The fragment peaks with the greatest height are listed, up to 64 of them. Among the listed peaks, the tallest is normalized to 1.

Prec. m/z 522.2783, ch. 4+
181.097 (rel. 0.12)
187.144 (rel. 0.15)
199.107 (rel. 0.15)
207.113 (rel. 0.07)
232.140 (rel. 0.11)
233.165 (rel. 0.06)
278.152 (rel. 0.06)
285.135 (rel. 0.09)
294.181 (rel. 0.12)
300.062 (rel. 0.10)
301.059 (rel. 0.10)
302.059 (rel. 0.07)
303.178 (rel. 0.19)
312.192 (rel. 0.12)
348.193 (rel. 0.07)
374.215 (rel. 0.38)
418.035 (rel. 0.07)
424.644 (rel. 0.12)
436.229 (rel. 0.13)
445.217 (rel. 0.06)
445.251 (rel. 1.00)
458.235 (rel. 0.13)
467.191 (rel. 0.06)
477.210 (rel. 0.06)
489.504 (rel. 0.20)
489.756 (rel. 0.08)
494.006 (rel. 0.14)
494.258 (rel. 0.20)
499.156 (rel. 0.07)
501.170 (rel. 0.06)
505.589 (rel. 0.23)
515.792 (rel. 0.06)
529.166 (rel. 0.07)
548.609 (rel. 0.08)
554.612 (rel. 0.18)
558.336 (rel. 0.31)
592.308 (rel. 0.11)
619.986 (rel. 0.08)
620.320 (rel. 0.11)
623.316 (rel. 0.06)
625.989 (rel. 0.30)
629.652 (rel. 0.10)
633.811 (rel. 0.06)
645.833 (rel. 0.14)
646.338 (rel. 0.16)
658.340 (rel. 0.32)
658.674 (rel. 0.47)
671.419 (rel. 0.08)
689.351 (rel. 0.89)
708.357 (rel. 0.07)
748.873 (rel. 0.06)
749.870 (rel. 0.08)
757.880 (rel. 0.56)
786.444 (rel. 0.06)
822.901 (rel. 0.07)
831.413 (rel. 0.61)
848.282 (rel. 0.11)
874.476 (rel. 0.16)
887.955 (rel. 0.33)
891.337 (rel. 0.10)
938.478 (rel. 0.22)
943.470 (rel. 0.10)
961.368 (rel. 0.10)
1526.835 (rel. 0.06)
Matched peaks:
- internal PT-H2O, 181.097
- internal PT, 199.107
- internal FH, 285.135
- b3-H2O, 294.181
- b3, 312.192
- y3, 436.229
- y16 4+, 494.006
- y16 4+ isotope, 494.258
- y12 3+, 505.589
- y8 2+, 515.792
- y13 3+, 554.612
- y14 3+, 592.308
- y15 3+, 625.989
- y10 2+, 645.833
- b11-H2O 2+, 646.338
- y16 3+, 658.340
- y16 3+ isotope, 658.674
- y11 2+, 689.351
- y12-H2O 2+, 748.873
- y12 2+, 757.880
- y13-NH3 2+, 822.901
- y13 2+, 831.413
- y7, 874.476
- y14 2+, 887.955
- y15 2+, 938.478
ID: IPTLFHSMERPVLEFNR
Reliability: 99%
Elemental formula: C95H148N26O25S
Calculated monoisotopic mass: 2085.0830 Da
Matched intensity: 55%
Backbone bonds with an ion: 10 of 16
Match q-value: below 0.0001
Protein match: Orotidine-5'-phosphate decarboxylase (pyrF, Q8KG39)
Protein's organism: Chlorobaculum tepidum
Precursor neutral mass: 2085.084 Da

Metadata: The sample is from Chlorobaculum tepidum TLS. Sample details: material: whole cell lysate; time: 20 hours post incubation. The peptides result from digestion with trypsin. For these spectra the fragmentation method was HCD.